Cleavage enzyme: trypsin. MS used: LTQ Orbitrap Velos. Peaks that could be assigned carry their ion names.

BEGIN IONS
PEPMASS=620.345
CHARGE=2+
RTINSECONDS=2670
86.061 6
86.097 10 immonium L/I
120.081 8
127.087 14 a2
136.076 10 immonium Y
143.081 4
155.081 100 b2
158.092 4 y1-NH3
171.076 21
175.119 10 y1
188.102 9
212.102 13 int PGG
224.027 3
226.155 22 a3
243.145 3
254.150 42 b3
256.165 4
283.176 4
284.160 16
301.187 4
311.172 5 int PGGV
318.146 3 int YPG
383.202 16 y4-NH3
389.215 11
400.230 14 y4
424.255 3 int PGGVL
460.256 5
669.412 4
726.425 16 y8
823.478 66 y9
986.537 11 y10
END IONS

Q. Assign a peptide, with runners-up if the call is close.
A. PGVYPGGVLPGAR (0.99)

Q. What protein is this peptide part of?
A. Elastin (ELN, P15502), residues 147 to 159.

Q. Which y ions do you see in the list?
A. y1, y4, y8, y9 and y10.